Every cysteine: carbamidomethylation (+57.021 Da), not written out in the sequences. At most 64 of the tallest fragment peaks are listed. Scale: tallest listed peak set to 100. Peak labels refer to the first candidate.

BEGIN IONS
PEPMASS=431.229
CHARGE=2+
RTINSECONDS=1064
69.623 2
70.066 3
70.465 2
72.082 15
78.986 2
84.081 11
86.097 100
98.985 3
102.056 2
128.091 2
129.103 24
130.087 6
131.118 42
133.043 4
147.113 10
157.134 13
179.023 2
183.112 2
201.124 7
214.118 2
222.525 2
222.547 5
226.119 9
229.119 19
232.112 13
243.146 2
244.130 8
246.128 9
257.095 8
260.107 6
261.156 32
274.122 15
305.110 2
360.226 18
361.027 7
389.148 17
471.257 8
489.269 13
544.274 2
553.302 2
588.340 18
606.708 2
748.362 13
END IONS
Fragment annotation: 147.113 = y1 +K, 261.156 = y2 +N, 360.226 = y3 +V, 489.269 = y4 +E, 588.340 = y5 +V, 748.362 = y6 +C, 274.122 = b2 +LC, 129.103 = y1-18, 130.087 = y1-17, 243.146 = y2-18, 244.130 = y2-17, 471.257 = y4-18, 246.128 = a2, 201.124 = internal VE-28, 214.118 = internal VN, 229.119 = internal VE, 232.112 = internal CV-28, 260.107 = internal CV, 389.148 = internal CVE, 72.082 = imm V, 84.081 = imm K-17, 86.097 = imm L/I, 102.056 = imm E, 133.043 = imm C(cam)
Top candidate: LCVEVNK - 0.99
Formula: C36H64N10O12S
Calculated monoisotopic mass: 860.4426 Da
Observed mass: 860.443 Da

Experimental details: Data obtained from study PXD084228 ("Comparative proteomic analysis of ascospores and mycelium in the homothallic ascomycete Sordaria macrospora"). The sample derives from Sordaria macrospora. Sample conditions: genotype: wild type; medium: SWG medium. Peptides were generated by digestion with trypsin. Tandem mass spectra were obtained on Q Exactive HF by means of HCD fragmentation.